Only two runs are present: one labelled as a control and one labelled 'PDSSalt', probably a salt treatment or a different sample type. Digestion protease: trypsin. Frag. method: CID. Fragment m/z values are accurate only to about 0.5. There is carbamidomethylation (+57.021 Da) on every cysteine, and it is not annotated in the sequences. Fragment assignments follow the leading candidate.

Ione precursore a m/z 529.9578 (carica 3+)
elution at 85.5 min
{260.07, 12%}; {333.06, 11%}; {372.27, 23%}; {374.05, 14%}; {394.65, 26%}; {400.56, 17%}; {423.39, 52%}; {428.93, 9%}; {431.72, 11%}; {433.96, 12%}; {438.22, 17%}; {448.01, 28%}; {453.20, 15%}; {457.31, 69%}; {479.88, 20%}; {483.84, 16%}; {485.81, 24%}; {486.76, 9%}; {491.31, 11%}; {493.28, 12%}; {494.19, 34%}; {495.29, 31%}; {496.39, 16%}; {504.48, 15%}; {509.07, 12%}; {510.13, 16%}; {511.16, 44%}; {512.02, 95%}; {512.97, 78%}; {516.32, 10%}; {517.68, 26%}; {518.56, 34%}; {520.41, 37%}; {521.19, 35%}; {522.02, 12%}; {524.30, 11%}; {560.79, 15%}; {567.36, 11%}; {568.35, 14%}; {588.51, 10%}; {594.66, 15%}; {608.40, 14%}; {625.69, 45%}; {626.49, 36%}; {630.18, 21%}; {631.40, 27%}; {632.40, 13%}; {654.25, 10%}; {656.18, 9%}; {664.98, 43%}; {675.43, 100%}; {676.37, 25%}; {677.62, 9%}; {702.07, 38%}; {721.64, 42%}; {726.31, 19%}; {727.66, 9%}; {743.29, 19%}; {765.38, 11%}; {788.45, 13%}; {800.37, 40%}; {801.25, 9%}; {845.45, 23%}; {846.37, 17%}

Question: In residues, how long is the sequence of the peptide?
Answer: The peptide has 15 residues.

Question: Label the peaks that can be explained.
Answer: 260.07 -> y2, 504.48 -> y4, 675.43 -> y6, 788.45 -> y7, 394.65 -> y7^2, 845.45 -> y8, 423.39 -> y8^2, 479.88 -> y9^2, 702.07 -> y13^2, 630.18 -> b6, 743.29 -> b7, 372.27 -> b7^2, 800.37 -> b8, 457.31 -> b9^2, 485.81 -> b10^2, 608.40 -> b12^2, 664.98 -> b13^2, 721.64 -> b14^2, 524.30 -> p-H2O^3, 676.37 -> y6 isotope, 801.25 -> b8 isotope

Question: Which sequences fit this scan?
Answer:
1) ANMEALIGIGNMLLK | 99%